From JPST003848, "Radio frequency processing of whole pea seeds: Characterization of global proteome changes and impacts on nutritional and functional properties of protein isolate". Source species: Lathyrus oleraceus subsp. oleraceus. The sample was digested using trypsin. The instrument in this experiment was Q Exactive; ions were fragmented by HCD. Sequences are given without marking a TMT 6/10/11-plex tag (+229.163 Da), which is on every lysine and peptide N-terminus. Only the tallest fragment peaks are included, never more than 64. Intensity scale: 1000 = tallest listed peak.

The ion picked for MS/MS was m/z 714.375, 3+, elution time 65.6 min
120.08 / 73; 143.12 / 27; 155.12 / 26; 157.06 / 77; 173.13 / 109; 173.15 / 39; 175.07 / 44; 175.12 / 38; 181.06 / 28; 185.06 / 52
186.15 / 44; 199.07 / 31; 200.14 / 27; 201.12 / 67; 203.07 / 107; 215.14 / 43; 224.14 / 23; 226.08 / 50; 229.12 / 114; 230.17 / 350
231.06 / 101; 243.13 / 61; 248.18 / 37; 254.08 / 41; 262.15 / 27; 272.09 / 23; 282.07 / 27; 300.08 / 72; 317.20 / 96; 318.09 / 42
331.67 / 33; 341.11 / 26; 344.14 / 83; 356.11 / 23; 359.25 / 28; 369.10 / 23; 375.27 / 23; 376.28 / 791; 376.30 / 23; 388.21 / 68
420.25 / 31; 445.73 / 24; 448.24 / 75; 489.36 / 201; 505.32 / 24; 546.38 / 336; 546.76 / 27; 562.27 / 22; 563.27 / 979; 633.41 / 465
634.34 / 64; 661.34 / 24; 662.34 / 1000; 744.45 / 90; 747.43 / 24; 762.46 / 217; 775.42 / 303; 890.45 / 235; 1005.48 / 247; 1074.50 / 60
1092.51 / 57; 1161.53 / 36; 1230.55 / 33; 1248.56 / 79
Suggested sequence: SMDVLDDSSSLESGIK
P(correct): 99%
Also possible: none found
Modifications: only the fixed ones; Elemental formula: C84[13C]8H155N19[15N]2O34S; Calculated monoisotopic mass: 2140.0975 Da; Explained intensity: 88%; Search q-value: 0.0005; Protein match: Uncharacterized protein (KIW84_032929, A0A9D4XYV0); Observed mass: 2140.103 Da
Fragment assignments: 662.34 (b4), 563.27 (b3), 376.28 (y1), 633.41 (y4), 230.17 (whole tag), 546.38 (y3), 775.42 (b5), 1005.48 (b7), 890.45 (b6), 762.46 (y5), 489.36 (y2), 229.12 (int. LD), 173.13 (int. SL-CO), 203.07 (int. DS), 231.06 (int. DD), 317.20 (b1), 744.45 (y5-H2O), 344.14 (int. LDD), 1248.56 (b10-H2O), 157.06 (int. SS-H2O), 448.24 (b2), 300.08 (int. DDS-H2O), 201.12 (int. SL), 634.34 (a4), 243.13 (int. LE), 1074.50 (b8-H2O), 1092.51 (b8), 185.06 (int. DS-H2O), 175.07 (int. SS), 215.14 (int. LE-CO), 318.09 (int. DDS), 1161.53 (b9-H2O), 420.25 (a2), 359.25 (y1-NH3), 747.43 (a5)